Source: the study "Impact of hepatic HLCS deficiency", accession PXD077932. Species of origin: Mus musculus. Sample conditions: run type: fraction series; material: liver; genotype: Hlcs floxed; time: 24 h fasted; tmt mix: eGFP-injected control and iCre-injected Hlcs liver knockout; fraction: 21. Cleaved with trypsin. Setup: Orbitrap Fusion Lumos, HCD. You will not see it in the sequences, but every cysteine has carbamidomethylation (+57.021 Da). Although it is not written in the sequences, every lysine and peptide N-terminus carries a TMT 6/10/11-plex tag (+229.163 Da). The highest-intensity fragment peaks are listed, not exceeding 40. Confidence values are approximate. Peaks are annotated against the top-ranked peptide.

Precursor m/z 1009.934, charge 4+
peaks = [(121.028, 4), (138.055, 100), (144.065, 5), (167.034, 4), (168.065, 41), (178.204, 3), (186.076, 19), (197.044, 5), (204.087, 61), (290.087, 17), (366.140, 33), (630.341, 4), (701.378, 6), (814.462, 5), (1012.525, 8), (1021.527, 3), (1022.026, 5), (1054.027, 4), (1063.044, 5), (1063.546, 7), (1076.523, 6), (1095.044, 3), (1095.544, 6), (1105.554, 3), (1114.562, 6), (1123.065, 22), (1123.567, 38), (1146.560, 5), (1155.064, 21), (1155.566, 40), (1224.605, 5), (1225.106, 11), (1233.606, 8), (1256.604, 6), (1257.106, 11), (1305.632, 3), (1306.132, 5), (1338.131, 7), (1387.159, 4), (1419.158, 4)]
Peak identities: b5 (630.341); b6 +A (701.378); b7 +L (814.462); b9 +M[Oxidation]D (1076.523); y10-H2O (1012.525); ox HexNAc fragment (138.055); ox HexNAc fragment (144.065); ox HexNAc-2H2O (168.065); ox HexNAc-H2O (186.076); ox HexNAc (204.087); ox NeuGc-H2O (290.087); ox HexHexNAc (366.140); Y1++ (1155.064); Y2++ (1256.604); Y1++ iso1 (1155.566); Y2++ iso1 (1257.106)
Candidate peptides:
* GTAGNALM[Oxidation]DGASQLVGEN[Glycan:HexNAc4Hex5NeuGc1]R via the M+1 peak (confidence 90%)
Chemical formula: C155[13C]4H264N31[15N]O86S
Theoretical neutral mass: 4034.7094 Da
Matched intensity: 69%
Bond coverage: 4 of 18
Protein: Fibrinogen beta chain (Fgb, Q8K0E8)
Location: 367-385
Organism: Mus musculus